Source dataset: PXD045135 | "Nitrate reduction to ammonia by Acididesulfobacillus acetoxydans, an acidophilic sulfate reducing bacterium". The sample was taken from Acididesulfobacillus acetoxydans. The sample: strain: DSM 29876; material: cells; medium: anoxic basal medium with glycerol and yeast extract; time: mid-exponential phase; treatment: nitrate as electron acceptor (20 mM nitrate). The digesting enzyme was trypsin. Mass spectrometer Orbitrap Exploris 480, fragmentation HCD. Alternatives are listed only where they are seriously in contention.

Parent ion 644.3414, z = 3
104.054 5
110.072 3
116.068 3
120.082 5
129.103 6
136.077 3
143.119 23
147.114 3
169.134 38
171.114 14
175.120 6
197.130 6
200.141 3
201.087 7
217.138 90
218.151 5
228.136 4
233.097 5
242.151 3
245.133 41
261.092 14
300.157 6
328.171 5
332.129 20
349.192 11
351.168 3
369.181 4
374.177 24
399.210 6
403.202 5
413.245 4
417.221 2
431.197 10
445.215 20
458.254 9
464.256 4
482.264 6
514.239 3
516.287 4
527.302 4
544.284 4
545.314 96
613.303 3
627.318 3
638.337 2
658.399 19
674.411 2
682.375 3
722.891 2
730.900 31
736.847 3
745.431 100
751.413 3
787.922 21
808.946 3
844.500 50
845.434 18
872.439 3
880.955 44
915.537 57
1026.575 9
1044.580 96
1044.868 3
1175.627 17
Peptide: AVADNPNFSLSRLEIER (highly likely, 90%)
Mods: none
Chemical formula: C83H135N25O28
Error: +6.0 ppm
Share of listed intensity explained: 17%
Cleavages seen: 6 of 16
From protein: Probable nicotinate-nucleotide adenylyltransferase (nadD, A0A8S0XUG5)
Position in protein: 88-104
Protein's organism: Acididesulfobacillus acetoxydans
Precursor neutral mass: 1930.002 Da
Order taken from the database: A1-V2, N7-E16
Peaks accounted for: 175.120 y1 | 682.375 y11++ | 730.900 y12++ | 787.922 y13++ | 845.434 y14++ | 880.955 y15++ | 171.114 b2 | 242.151 b3 | 872.439 y15-NH3++ | 143.119 a2 | 638.337 parent-H2O+++ | 120.082 F immonium
Likely interfering peptide: IMEAVSIPVMAK [z=2] - 147.114 y1 | 218.151 y2 | 245.133 b2 | 349.192 y3 | 374.177 b3 | 445.215 b4 | 544.284 b5 | 545.314 y5 | 658.399 y6 | 745.431 y7 | 844.500 y8 | 915.537 y9 | 1044.580 y10 | 1175.627 y11